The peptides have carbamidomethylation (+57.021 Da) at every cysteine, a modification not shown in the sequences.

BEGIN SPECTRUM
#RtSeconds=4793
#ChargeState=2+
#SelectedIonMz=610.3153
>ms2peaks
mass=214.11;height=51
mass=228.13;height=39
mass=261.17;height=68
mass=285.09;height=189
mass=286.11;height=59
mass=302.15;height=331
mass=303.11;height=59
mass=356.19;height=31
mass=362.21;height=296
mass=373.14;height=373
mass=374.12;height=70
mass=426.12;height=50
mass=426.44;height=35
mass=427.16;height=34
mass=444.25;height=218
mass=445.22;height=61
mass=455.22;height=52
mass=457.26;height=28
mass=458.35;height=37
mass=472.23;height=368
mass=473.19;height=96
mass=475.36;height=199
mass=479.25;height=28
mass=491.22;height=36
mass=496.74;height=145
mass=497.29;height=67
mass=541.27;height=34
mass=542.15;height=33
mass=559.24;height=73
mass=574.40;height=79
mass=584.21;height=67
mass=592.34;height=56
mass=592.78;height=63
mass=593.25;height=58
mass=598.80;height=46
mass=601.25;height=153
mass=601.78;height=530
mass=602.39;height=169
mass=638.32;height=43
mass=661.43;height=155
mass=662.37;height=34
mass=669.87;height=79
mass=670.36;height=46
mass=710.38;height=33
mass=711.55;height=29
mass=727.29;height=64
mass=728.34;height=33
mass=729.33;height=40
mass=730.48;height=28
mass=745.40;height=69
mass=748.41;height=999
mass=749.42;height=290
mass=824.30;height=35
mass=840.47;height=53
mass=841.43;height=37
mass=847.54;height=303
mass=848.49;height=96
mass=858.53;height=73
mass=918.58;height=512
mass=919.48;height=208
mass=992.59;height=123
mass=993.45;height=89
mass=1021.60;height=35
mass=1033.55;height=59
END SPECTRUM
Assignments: 748.41 -> y7, 601.78 -> precursor-H2O++, 918.58 -> y9, 373.14 -> b3, 472.23 -> b4, 302.15 -> b2, 847.54 -> y8, 362.21 -> y3, 749.42 -> y7 iso1, 444.25 -> a4, 919.48 -> y9 iso1, 475.36 -> y4, 285.09 -> b2-NH3, 661.43 -> y6, 473.19 -> b4 iso1, 848.49 -> y8 iso1, 574.40 -> y5, 559.24 -> b5, 858.53 -> b8, 374.12 -> b3 iso1, 745.40 -> b7, 261.17 -> y2, 727.29 -> b7-H2O, 1033.55 -> y10, 840.47 -> b8-H2O, 458.35 -> y4-NH3, 662.37 -> y6 iso1, 541.27 -> b5-H2O, 728.34 -> b7-H2O iso1, 457.26 -> y4-H2O
Candidate: WDAVSSVLTNK
Est. probability: 0.99
Other candidates: none found
PTMs: none | Formula: C54H86N14O18 | Calculated monoisotopic mass: 1218.6245 Da | Error: -6.9 ppm | Share of listed intensity explained: 75% | Bond coverage: 9 of 10 | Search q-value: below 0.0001 | Protein match: Opine dehydrogenase domain-containing protein (AB1Y20_015147, A0AB34K0I1) | Taxon: Prymnesium parvum | Neutral mass: 1218.616 Da | Order not fixed by the main ion series: N10-K11

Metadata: The sample derives from Prymnesium parvum. Recorded for this sample: strain: 12B1; material: lyophilized cell pellet; extract: tryptic peptides (urea/SDS lysate). Proteins were proteolysed with trypsin. Data were collected with CID fragmentation on Orbitrap Fusion. Fragment masses are of low resolution, good to about 0.5 m/z.